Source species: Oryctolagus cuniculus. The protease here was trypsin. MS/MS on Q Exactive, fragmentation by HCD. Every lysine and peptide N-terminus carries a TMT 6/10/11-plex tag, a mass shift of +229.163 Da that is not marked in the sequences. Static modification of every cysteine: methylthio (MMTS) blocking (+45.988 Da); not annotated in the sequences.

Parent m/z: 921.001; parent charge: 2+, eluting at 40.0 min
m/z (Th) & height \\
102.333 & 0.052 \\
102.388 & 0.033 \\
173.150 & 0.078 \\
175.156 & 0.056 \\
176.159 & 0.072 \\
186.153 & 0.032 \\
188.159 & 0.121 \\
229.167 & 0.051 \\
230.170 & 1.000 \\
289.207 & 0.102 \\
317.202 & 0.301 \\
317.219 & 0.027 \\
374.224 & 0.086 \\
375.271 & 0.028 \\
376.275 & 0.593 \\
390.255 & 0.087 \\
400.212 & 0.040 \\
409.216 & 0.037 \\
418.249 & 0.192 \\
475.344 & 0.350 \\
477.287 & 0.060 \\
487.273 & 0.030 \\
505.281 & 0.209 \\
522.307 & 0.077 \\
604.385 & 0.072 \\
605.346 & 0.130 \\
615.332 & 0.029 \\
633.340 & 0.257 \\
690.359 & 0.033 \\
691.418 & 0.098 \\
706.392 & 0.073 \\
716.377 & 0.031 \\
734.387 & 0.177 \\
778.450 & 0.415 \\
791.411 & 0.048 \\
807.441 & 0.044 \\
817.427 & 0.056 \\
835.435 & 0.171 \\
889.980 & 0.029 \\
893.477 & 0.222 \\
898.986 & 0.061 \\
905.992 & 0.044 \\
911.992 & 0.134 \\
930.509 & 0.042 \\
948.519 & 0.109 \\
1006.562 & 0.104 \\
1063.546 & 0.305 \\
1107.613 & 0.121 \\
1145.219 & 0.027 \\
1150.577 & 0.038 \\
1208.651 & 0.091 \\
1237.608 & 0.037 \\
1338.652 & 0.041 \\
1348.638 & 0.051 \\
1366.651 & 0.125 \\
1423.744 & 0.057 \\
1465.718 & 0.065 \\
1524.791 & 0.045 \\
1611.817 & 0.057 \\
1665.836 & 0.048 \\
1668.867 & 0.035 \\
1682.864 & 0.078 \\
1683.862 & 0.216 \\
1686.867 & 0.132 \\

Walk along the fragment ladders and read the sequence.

The 2+ precursor ion, m/z 921.001, has neutral mass 1839.987 Da.

Take water plus a proton (19.018) as the start and read the y series from the C-terminus:
y1 376.275: +357.257 = K(+229.16)
y2 475.344: +99.069 = V
y3 604.385: +129.041 = E
y4 691.418: +87.033 = S
y5 778.450: +87.032 = S
y6 893.477: +115.027 = D
y7 1006.562: +113.085 = L/I
y8 1107.613: +101.051 = T
y9 1208.651: +101.038 = T
y11 1423.744: +215.093 = a gap that may be N + T, or Q + S (this step gives no order)
y12 1524.791: +101.047 = T
Subtracting the last y ion from MH+: 316.20 = S with the terminal +229.16

b series | from N-terminus | start H+ (1.007):
b1 317.202: +316.195 = S with the terminal +229.16
b2 418.249: +101.047 = T
b3 505.281: +87.032 = S
b4 633.340: +128.059 = Q
b5 734.387: +101.047 = T
b6 835.435: +101.048 = T
b7 948.519: +113.084 = L/I
b8 1063.546: +115.027 = D
b9 1150.577: +87.031 = S
b10 1237.608: +87.031 = S
b11 1366.651: +129.043 = E
b12 1465.718: +99.067 = V
Subtracting water and the last b ion from MH+: 357.27 = K(+229.16)

Matched to STSQTTIDSSEVK, 1839.983 Da calc. The steps do not tell L from I, so the letters chosen there are not shown by the ladders.

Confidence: near certain, 99%
Annotated peaks: tag ion = 230.170, a1 = 289.207, b1 = 317.202, y1 = 376.275, a2 = 390.255, b2 = 418.249, y2 = 475.344, a3 = 477.287, b3-H2O = 487.273, b3 = 505.281, y3 = 604.385, a4 = 605.346, b4-H2O = 615.332, b4 = 633.340, y4 = 691.418, a5 = 706.392, b5-H2O = 716.377, b5 = 734.387, y5 = 778.450, a6 = 807.441, b6-H2O = 817.427, b6 = 835.435, y6 = 893.477, prec-H2O^2 = 911.992, b7-H2O = 930.509, b7 = 948.519, y7 = 1006.562, b8 = 1063.546, y8 = 1107.613, b9 = 1150.577, y9 = 1208.651, b10 = 1237.608, a11 = 1338.652, b11-H2O = 1348.638, b11 = 1366.651, y11 = 1423.744, b12 = 1465.718, y12 = 1524.791